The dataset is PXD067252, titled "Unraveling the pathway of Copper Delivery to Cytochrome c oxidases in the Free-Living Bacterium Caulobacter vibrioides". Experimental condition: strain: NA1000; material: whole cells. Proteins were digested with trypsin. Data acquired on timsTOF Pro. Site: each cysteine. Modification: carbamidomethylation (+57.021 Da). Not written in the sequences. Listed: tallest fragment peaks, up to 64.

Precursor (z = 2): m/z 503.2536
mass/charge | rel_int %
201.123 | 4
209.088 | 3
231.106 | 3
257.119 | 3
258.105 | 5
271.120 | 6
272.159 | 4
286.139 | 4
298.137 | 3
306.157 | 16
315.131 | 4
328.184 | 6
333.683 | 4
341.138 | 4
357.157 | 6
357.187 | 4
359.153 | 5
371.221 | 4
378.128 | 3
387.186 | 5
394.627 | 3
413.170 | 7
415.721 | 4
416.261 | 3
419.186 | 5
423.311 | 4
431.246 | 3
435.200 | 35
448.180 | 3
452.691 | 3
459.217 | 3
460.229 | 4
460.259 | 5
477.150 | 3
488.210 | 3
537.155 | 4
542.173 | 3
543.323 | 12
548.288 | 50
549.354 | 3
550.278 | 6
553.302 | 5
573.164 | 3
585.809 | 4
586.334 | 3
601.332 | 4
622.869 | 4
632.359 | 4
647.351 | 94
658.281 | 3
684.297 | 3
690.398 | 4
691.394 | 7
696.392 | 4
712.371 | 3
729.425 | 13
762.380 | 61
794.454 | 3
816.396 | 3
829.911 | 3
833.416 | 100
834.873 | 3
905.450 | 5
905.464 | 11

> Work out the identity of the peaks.
286.139 = int. ADV, 306.157 = y2, 328.184 = int. DVI, 359.153 = b4, 435.200 = y3, 548.288 = y4, 553.302 = b6-H2O, 647.351 = y5, 762.380 = y6, 816.396 = y7-NH3, 833.416 = y7

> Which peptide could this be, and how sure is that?
TAADVIEMR - 99%